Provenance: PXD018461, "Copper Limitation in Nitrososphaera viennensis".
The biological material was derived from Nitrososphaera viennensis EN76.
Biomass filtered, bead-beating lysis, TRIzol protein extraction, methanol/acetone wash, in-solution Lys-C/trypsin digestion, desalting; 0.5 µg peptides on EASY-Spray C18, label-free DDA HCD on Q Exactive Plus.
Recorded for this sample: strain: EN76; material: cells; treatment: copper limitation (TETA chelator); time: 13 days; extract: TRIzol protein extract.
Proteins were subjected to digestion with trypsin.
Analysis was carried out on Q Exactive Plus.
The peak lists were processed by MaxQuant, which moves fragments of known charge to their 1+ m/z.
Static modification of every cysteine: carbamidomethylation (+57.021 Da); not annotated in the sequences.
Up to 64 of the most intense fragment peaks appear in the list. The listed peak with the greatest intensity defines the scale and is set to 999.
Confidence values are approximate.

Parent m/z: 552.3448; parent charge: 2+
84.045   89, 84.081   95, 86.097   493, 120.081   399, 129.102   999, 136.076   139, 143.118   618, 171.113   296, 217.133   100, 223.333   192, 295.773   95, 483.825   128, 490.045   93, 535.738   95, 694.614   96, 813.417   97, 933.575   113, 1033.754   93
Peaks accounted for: {"y1-H2O": 129.102, "a2": 143.118, "imm L/I": 86.097, "imm F": 120.081, "b2": 171.113, "y9": 933.575, "imm K-NH3": 84.081}
Candidates:
#1 VAGGFVSLLIK | uncertain, 60%
#2 none of these | uncertain, 40%
Observed mass: 1102.675 Da